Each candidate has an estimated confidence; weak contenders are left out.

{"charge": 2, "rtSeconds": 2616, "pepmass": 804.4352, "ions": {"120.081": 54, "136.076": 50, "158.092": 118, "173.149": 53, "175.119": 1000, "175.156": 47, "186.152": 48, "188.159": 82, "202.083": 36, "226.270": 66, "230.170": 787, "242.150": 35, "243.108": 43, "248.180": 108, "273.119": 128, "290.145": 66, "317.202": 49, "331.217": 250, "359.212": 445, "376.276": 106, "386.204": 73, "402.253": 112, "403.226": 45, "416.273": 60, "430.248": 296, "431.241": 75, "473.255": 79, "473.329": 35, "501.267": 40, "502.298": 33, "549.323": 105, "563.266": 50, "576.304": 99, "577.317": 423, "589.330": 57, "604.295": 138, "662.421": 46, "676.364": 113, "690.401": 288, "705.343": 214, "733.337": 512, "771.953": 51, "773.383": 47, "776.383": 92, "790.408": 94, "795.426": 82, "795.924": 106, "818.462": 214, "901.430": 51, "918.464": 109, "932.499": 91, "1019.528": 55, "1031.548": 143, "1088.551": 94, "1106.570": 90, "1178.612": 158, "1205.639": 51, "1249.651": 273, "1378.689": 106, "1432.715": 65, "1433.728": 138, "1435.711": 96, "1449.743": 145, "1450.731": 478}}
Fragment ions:
* 175.119 = y1+ +R
* 290.145 = y2+ +D
* 403.226 = y3+ +L
* 502.298 = y4+ +V
* 589.330 = y5+ +S
* 676.364 = y6+ +S
* 790.408 = y7+ +N
* 918.464 = y8+ +Q
* 1031.548 = y9+ +L
* 1178.612 = y10+ +F
* 1249.651 = y11+ +A
* 359.212 = b1+ +(tmt)-E
* 430.248 = b2+ +A
* 577.317 = b3+ +F
* 690.401 = b4+ +L
* 818.462 = b5+ +Q
* 932.499 = b6+ +N
* 1019.528 = b7+ +S
* 1106.570 = b8+ +S
* 1205.639 = b9+ +V
* 1433.728 = b11+ +LD
* 158.092 = y1-NH3+
* 273.119 = y2-NH3+
* 386.204 = y3-NH3+
* 773.383 = y7-NH3+
* 901.430 = y8-NH3+
* 1088.551 = b8-H2O+
* 331.217 = a1+
* 402.253 = a2+
* 549.323 = a3+
* 795.426 = precursor-H2O++
* 795.924 = precursor-NH3++
* 202.083 = NS internal
* 242.150 = LQ internal
* 243.108 = QN internal
* 120.081 = imm. F
* 230.170 = cleaved tag
Possible sequences: {"(tmt)-EAFLQNSSVLDR": 0.99}
Explained intensity: 68% | Source protein: Nesprin-2 (SYNE2, Q8WXH0) | Species: Homo sapiens

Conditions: The biological material was derived from Homo sapiens. Conditions of this sample: strain: SaOS-2; material: osteosarcoma cells; tmt mix: MST4 overexpression and empty vector control, three replicates each. The protease here was trypsin. Tandem mass spectra were obtained on Orbitrap Fusion by means of HCD fragmentation.